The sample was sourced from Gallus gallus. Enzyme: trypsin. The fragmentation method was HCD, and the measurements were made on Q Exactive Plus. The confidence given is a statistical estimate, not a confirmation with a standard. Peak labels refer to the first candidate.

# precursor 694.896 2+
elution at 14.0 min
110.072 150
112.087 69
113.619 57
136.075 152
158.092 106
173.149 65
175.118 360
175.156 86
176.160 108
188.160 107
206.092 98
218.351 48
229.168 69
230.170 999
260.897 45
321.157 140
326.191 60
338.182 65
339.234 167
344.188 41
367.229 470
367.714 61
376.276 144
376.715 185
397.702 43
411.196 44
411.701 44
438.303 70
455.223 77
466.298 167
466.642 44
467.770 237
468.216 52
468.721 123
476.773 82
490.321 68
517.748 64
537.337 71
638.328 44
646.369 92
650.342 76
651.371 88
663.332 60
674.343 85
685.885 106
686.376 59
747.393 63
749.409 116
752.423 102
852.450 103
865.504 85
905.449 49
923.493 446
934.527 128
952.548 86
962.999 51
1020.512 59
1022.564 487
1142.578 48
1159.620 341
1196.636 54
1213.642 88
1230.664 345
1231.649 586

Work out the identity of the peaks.
175.118 = y1, 338.182 = y2, 852.450 = y7, 923.493 = y8, 1022.564 = y9, 367.229 = b1, 466.298 = b2, 537.337 = b3, 651.371 = b4, 752.423 = b5, 376.715 = b5²⁺, 865.504 = b6, 952.548 = b7, 476.773 = b7²⁺, 158.092 = y1-NH3, 321.157 = y2-NH3, 367.714 = b5-H2O²⁺, 934.527 = b7-H2O, 467.770 = b7-H2O²⁺, 339.234 = a1, 438.303 = a2, 685.885 = precursor-H2O²⁺, 686.376 = precursor-NH3²⁺, 110.072 = Imm-H, 112.087 = Imm-R-NH3, 136.075 = Imm-Y, 230.170 = intact tag

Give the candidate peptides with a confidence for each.
(+229.16)-HVANTLSVYR, 0.99

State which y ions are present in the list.
y1, y2, y7, y8 and y9.

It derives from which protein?
GPI-anchor transamidase (PIGK, Q5F451), residues 62 to 71.

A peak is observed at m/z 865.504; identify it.
Assignment for m/z 865.504: b6, i.e. the first 6 residues (HVANTL), charge 1+.